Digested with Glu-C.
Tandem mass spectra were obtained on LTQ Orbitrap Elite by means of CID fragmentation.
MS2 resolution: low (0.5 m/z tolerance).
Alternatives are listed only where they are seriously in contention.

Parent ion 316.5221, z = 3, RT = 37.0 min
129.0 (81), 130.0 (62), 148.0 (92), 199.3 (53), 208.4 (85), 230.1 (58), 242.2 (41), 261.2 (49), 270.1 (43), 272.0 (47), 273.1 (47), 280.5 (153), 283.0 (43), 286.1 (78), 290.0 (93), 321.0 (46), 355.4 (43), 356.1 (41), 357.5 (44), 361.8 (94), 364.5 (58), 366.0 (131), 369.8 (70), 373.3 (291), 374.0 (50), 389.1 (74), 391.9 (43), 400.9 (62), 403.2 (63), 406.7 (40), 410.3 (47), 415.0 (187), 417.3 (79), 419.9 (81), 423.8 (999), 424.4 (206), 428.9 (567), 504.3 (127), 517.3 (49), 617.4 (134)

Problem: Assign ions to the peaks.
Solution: 148.0: y1, 261.2: y2, 373.3: y6²⁺, 400.9: b7²⁺, 415.0: y7-H2O²⁺, 417.3: y3, 423.8: y7²⁺, 504.3: y4, 617.4: y5

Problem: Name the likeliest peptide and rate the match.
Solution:
1) TTKISRLE, probability 99%

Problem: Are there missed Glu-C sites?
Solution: None present.

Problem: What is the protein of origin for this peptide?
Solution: Thioredoxin-like protein 1 (txl1, Q9USR1), residues 264 to 271.

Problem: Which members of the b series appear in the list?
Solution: b7.